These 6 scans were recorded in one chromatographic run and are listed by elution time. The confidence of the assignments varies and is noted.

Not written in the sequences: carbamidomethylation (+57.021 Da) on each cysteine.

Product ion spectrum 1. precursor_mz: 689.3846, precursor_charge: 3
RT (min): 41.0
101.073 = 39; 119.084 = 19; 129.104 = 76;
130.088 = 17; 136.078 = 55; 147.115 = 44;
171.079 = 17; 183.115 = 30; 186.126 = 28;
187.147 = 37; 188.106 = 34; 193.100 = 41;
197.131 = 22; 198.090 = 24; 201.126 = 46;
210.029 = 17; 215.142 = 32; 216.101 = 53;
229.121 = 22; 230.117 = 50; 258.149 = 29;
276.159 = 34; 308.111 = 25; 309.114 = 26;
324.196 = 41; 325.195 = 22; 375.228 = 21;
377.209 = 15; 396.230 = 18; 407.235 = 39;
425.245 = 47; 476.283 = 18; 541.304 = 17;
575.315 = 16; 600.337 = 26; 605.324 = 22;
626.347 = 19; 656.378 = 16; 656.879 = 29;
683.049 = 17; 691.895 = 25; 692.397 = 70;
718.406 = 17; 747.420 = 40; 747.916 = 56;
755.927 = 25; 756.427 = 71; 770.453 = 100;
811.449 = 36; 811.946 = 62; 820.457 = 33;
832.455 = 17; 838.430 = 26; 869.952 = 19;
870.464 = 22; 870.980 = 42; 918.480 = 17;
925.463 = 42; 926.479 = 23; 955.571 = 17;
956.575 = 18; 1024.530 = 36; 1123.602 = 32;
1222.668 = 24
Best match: no peptide assigned
Precursor neutral mass: 2065.132 Da

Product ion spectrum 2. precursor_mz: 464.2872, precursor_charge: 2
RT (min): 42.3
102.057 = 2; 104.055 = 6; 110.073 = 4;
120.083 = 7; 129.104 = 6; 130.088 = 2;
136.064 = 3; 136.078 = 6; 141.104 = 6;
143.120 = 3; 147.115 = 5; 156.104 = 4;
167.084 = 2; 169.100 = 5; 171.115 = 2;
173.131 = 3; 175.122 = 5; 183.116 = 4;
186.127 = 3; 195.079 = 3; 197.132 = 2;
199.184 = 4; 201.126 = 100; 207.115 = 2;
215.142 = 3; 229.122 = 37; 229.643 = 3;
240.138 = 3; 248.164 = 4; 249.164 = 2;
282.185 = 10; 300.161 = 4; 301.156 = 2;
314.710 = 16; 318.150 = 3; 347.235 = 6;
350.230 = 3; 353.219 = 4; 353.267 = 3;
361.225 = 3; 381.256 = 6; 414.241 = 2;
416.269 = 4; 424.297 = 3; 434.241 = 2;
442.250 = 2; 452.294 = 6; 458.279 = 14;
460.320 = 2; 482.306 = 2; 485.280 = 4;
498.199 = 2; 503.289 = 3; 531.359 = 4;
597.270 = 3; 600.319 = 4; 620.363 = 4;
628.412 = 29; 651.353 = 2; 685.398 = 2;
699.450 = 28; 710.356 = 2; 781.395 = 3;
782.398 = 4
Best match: DIAPALVTK, probability 98%
Elemental formula: C42H74N10O13
Bonds covered: 7 of 8
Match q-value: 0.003
Taxon: Brochothrix thermosphacta
Precursor neutral mass: 926.560 Da
Order not fixed by the main ion series: D1-I2
Peaks accounted for:
102.057 = 2 (?); 104.055 = 6 (?); 110.073 = 4 (?);
120.083 = 7 (?); 129.104 = 6 (y1-18); 130.088 = 2 (y1-17);
136.064 = 3 (?); 136.078 = 6 (?); 141.104 = 6 (internal AP-28);
143.120 = 3 (?); 147.115 = 5 (y1); 156.104 = 4 (?);
167.084 = 2 (?); 169.100 = 5 (internal AP); 171.115 = 2 (?);
173.131 = 3 (?); 175.122 = 5 (?); 183.116 = 4 (?);
186.127 = 3 (?); 195.079 = 3 (?); 197.132 = 2 (?);
199.184 = 4 (?); 201.126 = 100 (a2); 207.115 = 2 (?);
215.142 = 3 (?); 229.122 = 37 (b2); 229.643 = 3 (?);
240.138 = 3 (internal APA); 248.164 = 4 (y2); 249.164 = 2 (?);
282.185 = 10 (internal IAP); 300.161 = 4 (b3); 301.156 = 2 (?);
314.710 = 16 (y6^2+); 318.150 = 3 (?); 347.235 = 6 (y3);
350.230 = 3 (y7^2+); 353.219 = 4 (?); 353.267 = 3 (?);
361.225 = 3 (?); 381.256 = 6 (internal PALV); 414.241 = 2 (?);
416.269 = 4 (?); 424.297 = 3 (?); 434.241 = 2 (?);
442.250 = 2 (?); 452.294 = 6 (?); 458.279 = 14 (?);
460.320 = 2 (y4); 482.306 = 2 (internal PALVT); 485.280 = 4 (?);
498.199 = 2 (?); 503.289 = 3 (?); 531.359 = 4 (y5);
597.270 = 3 (?); 600.319 = 4 (?); 620.363 = 4 (?);
628.412 = 29 (y6); 651.353 = 2 (?); 685.398 = 2 (?);
699.450 = 28 (y7); 710.356 = 2 (?); 781.395 = 3 (?);
782.398 = 4 (?)

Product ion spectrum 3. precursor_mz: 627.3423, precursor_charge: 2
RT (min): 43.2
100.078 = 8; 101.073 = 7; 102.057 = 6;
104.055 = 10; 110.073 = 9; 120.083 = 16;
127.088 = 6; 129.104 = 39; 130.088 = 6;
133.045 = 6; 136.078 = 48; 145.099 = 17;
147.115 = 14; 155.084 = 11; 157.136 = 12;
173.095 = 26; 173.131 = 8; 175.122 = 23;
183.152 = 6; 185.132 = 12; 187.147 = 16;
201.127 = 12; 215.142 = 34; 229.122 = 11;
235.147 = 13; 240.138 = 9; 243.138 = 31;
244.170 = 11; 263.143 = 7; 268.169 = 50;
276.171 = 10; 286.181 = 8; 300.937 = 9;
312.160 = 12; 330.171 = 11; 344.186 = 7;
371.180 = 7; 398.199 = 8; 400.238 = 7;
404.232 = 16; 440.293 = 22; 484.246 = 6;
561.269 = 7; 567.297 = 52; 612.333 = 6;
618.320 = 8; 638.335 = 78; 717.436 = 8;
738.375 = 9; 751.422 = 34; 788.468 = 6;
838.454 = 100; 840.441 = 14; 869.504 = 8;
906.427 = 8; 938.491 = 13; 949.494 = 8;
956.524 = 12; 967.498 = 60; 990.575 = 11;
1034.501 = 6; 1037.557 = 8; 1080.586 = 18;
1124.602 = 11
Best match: unassigned
Precursor neutral mass: 1252.670 Da

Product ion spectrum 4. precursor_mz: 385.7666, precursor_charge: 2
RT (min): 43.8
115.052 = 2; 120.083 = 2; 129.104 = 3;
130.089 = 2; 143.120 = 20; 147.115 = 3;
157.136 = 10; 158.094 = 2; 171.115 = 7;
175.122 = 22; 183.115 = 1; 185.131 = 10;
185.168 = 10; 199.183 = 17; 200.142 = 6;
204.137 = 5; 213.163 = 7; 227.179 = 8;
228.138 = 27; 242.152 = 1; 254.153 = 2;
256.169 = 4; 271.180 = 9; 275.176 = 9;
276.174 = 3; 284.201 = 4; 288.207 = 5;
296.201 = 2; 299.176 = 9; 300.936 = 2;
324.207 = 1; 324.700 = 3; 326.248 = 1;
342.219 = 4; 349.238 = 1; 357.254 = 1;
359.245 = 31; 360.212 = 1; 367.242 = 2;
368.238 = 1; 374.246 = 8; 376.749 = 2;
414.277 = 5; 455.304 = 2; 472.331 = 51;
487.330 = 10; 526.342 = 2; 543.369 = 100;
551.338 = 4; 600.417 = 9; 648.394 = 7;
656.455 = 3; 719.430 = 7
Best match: GLILVAGK, probability 98%
Elemental formula: C36H67N9O9
Bonds covered: 7 of 7
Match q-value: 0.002
Taxon: Brochothrix thermosphacta
Precursor neutral mass: 769.519 Da
Order not fixed by the main ion series: none
Peaks accounted for:
115.052 = 2 (?); 120.083 = 2 (?); 129.104 = 3 (y1-18);
130.089 = 2 (y1-17); 143.120 = 20 (a2); 147.115 = 3 (y1);
157.136 = 10 (?); 158.094 = 2 (?); 171.115 = 7 (b2);
175.122 = 22 (?); 183.115 = 1 (?); 185.131 = 10 (?);
185.168 = 10 (?); 199.183 = 17 (?); 200.142 = 6 (?);
204.137 = 5 (y2); 213.163 = 7 (?); 227.179 = 8 (?);
228.138 = 27 (?); 242.152 = 1 (?); 254.153 = 2 (?);
256.169 = 4 (?); 271.180 = 9 (?); 275.176 = 9 (y3);
276.174 = 3 (?); 284.201 = 4 (b3); 288.207 = 5 (?);
296.201 = 2 (?); 299.176 = 9 (?); 300.936 = 2 (?);
324.207 = 1 (?); 324.700 = 3 (?); 326.248 = 1 (?);
342.219 = 4 (?); 349.238 = 1 (?); 357.254 = 1 (y7^2+);
359.245 = 31 (?); 360.212 = 1 (?); 367.242 = 2 (?);
368.238 = 1 (?); 374.246 = 8 (y4); 376.749 = 2 (?);
414.277 = 5 (?); 455.304 = 2 (?); 472.331 = 51 (?);
487.330 = 10 (y5); 526.342 = 2 (?); 543.369 = 100 (?);
551.338 = 4 (?); 600.417 = 9 (y6); 648.394 = 7 (?);
656.455 = 3 (?); 719.430 = 7 (?)

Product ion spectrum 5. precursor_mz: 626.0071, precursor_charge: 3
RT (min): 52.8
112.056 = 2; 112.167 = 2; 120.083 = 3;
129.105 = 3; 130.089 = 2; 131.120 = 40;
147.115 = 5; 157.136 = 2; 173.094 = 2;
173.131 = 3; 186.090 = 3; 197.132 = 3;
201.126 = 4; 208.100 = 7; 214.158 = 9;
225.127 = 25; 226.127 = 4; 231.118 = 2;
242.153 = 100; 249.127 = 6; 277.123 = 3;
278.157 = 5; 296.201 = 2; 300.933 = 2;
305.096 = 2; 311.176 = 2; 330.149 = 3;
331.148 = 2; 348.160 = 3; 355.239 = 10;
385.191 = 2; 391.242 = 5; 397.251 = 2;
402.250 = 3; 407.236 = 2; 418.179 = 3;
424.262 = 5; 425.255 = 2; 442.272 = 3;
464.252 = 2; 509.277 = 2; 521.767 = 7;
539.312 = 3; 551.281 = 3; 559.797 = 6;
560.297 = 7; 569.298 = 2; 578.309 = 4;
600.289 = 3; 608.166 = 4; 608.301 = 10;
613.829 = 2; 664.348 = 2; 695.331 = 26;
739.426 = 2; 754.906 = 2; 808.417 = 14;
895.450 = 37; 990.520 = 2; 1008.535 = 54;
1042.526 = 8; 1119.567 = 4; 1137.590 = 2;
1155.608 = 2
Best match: unknown
Precursor neutral mass: 1874.999 Da

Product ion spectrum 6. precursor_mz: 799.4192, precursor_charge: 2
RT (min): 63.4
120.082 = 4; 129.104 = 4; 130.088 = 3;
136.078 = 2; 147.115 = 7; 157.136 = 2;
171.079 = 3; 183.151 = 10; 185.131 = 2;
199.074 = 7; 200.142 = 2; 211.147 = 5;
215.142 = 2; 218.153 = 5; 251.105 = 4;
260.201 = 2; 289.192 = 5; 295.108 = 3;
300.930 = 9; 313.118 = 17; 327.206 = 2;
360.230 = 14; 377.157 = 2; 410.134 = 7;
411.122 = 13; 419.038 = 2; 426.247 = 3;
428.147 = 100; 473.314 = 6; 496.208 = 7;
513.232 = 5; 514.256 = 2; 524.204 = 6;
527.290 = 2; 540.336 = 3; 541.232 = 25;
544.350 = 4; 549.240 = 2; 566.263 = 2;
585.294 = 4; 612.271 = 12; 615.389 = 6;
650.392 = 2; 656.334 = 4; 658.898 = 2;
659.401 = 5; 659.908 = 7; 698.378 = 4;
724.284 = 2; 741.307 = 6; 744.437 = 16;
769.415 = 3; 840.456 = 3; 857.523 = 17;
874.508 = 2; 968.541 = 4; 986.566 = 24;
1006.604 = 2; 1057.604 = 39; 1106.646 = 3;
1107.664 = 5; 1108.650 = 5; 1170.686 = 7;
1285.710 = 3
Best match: unassigned
Precursor neutral mass: 1596.824 Da

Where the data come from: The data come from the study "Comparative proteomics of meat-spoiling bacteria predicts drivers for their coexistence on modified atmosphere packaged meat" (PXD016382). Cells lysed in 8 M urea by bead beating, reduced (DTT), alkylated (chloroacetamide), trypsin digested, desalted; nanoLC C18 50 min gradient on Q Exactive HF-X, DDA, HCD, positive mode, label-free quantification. The sample: material: bacterial cells; medium: meat simulation medium; time: exponential growth phase. Protease for the digest: trypsin. The measurements used Q Exactive HF-X as the mass spectrometer and HCD for fragmentation.